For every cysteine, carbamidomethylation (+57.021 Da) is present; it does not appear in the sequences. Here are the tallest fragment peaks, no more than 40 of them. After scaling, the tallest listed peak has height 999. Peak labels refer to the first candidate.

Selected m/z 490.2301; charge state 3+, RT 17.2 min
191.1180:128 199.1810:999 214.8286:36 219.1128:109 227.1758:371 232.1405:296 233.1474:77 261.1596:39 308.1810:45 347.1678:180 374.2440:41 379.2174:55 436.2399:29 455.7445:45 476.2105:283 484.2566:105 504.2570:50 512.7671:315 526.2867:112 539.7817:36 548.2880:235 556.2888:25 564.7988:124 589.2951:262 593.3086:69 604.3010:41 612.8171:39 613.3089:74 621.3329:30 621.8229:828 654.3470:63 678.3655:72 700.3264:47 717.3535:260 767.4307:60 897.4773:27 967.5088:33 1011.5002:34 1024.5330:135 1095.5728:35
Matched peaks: none
Best hit: unidentified
Neutral mass: 1467.668 Da

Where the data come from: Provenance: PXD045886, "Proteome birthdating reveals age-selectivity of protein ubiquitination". The sample derives from Homo sapiens. The study develops proteome birthdating, which barcodes proteins by their time of synthesis with NeuCode isotopic lysine labels, to measure turnover and the age distribution of ubiquitinated proteins in human cells. These two runs are vehicle (DMSO) treated replicates. Digestion of the proteins employed trypsin. These are HCD spectra acquired on Orbitrap Fusion Lumos.